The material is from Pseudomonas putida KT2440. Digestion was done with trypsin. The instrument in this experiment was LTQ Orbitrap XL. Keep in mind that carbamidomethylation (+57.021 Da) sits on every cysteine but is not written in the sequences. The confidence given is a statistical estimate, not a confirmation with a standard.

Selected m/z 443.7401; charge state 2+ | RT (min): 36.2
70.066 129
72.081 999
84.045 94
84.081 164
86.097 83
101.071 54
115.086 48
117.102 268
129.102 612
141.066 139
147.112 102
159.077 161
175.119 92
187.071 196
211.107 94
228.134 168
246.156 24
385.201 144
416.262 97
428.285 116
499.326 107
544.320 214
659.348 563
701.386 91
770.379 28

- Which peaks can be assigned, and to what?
  * 72.08 = Imm-V
* 84.05 = Imm-Q-NH3
* 86.10 = Imm-L/I
* 101.07 = Imm-Q
* 175.12 = y1
* 211.11 = b2-NH3
* 228.13 = b2
* 246.16 = y2
* 385.20 = y7-H2O 2+
* 416.26 = y4
* 544.32 = y5
* 659.35 = y6
* 770.38 = y7-NH3

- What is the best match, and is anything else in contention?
  VQDQGLAR, probability 99%

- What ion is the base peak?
  m/z 72.081 represents Imm-V, namely the immonium ion of valine.

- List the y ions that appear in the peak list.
  y1, y2, y4, y5 and y6.